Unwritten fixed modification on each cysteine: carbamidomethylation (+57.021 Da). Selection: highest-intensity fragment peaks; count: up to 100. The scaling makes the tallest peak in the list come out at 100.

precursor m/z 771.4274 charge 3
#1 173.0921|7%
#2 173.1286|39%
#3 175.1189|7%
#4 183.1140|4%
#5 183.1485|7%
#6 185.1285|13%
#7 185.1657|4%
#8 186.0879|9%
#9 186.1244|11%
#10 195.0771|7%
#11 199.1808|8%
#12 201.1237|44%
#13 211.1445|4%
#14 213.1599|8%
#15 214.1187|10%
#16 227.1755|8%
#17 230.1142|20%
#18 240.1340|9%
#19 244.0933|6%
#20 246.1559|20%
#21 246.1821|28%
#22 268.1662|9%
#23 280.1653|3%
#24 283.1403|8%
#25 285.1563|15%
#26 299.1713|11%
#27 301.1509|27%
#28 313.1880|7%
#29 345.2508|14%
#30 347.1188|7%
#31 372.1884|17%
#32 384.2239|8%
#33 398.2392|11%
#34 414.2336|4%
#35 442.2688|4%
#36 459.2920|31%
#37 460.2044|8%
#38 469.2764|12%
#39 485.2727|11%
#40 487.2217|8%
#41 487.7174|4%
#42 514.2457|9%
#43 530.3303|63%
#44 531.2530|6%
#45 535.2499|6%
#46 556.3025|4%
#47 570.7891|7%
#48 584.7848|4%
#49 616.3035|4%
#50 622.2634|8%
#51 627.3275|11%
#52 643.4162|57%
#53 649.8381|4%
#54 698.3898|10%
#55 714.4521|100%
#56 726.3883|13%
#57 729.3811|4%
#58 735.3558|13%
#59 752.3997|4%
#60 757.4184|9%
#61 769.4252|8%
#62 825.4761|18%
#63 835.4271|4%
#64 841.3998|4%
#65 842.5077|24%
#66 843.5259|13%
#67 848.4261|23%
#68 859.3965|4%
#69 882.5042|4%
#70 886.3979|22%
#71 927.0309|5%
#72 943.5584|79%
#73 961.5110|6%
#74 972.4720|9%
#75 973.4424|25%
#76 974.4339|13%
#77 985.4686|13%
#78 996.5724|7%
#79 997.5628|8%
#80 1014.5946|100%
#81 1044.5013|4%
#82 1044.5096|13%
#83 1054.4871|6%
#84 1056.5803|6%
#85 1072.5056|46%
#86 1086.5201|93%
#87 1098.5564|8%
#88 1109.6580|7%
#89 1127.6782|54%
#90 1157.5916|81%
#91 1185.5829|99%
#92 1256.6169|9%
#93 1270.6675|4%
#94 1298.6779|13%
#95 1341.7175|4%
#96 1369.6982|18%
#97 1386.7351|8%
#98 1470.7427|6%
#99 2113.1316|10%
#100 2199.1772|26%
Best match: ISGSDIRDQNVLATQAIANVVK
Conf.: 99%
Formula: C98H170N30O34; Explained intensity: 74%; Backbone bonds with an ion: 16 of 21; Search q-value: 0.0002; From protein: T-complex protein 1 subunit alpha (BJF96_g3606, A0A2J8D5K4); Location: 20-41; Protein's organism: Verticillium dahliae; Measured neutral mass: 2311.260 Da; Residues whose order the peaks leave open: G3-D5, I6-R7, D8-Q9, V21-K22
Assignments:
* 173.0921 = internal AT
* 173.1286 = y3++
* 183.1140 = b2-H2O
* 185.1285 = internal LA
* 185.1657 = internal VL-CO
* 186.0879 = internal AN
* 186.1244 = internal NV-CO
* 201.1237 = b2
* 213.1599 = internal VL
* 214.1187 = internal NV
* 230.1142 = internal TQ
* 240.1340 = b3-H2O
* 244.0933 = internal DQ
* 246.1821 = y2
* 283.1403 = internal ATQ-H2O
* 285.1563 = internal ANV
* 299.1713 = internal IAN
* 301.1509 = internal ATQ
* 313.1880 = internal QAI
* 345.2508 = y3
* 347.1188 = internal SGSD
* 372.1884 = internal ATQA
* 384.2239 = internal QAIA
* 398.2392 = internal NVLA
* 414.2336 = internal LATQ
* 442.2688 = y4-NH3
* 459.2920 = y4
* 460.2044 = b5
* 530.3303 = y5
* 535.2499 = b10-NH3++
* 584.7848 = b11-NH3++
* 643.4162 = y6
* 649.8381 = b12++
* 714.4521 = y7
* 729.3811 = b7
* 825.4761 = y8-NH3
* 835.4271 = b16++
* 842.5077 = y8
* 927.0309 = y17++
* 943.5584 = y9
* 972.4720 = b9
* 996.5724 = y10-H2O
* 997.5628 = y10-NH3
* 1014.5946 = y10
* 1056.5803 = y20++
* 1086.5201 = b10
* 1109.6580 = y11-H2O
* 1127.6782 = y11
* 1157.5916 = a11
* 1185.5829 = b11
* 1270.6675 = a12
* 1298.6779 = b12
* 1341.7175 = a13
* 1369.6982 = b13
* 1470.7427 = b14
* 2199.1772 = y21

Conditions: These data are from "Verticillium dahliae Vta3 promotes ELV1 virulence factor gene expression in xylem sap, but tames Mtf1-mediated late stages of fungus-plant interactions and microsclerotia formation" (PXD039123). Material from Verticillium dahliae JR2 was analysed. Conditions of this sample: strain: JR2; material: mycelium; medium: potato dextrose medium; time: 5 days growth; extract: GFP-Trap pull-down eluate. The proteins were cleaved with trypsin. MS/MS acquired on Q Exactive HF. Multiply charged fragments may be listed at their singly charged m/z, since the data were charge-deconvoluted.